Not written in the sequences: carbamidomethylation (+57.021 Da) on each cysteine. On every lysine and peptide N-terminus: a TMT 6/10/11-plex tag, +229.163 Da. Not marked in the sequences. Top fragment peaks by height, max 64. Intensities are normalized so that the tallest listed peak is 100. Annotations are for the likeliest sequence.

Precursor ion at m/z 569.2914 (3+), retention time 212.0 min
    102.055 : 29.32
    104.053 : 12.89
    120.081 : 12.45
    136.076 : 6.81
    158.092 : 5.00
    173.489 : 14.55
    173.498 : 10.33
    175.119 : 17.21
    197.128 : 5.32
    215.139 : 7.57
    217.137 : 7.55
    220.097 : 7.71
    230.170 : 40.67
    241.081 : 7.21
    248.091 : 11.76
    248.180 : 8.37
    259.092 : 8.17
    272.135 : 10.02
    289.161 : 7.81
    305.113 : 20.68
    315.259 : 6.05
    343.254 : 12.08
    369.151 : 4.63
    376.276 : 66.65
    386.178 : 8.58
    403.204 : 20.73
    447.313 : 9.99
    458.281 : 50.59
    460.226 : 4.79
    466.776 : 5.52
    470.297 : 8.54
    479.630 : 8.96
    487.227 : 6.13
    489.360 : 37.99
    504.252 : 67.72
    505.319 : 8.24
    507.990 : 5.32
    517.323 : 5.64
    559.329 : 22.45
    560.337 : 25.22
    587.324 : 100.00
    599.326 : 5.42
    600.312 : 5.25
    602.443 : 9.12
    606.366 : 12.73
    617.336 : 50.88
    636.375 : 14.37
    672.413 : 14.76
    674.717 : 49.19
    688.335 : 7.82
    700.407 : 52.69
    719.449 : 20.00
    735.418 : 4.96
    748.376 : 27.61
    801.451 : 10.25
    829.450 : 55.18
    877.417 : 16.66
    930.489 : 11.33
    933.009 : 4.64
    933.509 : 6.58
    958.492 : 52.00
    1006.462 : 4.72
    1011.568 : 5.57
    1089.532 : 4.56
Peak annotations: y1+ = 175.12, y2+ = 289.16, y3+ = 403.20, y4+ = 504.25, y5+ = 617.34, y6+ = 748.38, y7+ = 877.42, y8+ = 1006.46, b1+ = 343.25, b2+ = 458.28, b3+ = 587.32, b4+ = 700.41, b5+ = 829.45, b6+ = 958.49, b7+ = 1089.53, y1-NH3+ = 158.09, y2-NH3+ = 272.14, y3-NH3+ = 386.18, y4-NH3+ = 487.23, y5-H2O+ = 599.33, y5-NH3+ = 600.31, a1+ = 315.26, a3+ = 559.33, a4+ = 672.41, a5+ = 801.45, internal-LT-H2O = 197.13, internal-LT = 215.14, internal-EE-H2O = 241.08, internal-EE = 259.09, E immonium = 102.06, M immonium = 104.05, cleaved tag = 230.17
ID: IDELEEMLTNNR - 99%
Modifications: only the fixed ones | Molecular formula: C68[13C]4H121N18[15N]O26S | Theoretical neutral mass: 1704.8555 Da | Bonds covered: 11 of 11 | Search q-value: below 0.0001 | Order not shown by the fragments: none

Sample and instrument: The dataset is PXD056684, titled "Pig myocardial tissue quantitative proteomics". The sample was prepared from Sus scrofa domesticus. Sample conditions: strain: Large White; material: myocardial tissue. The digesting enzyme was trypsin. Fragmentation by HCD; spectra measured on Orbitrap Fusion.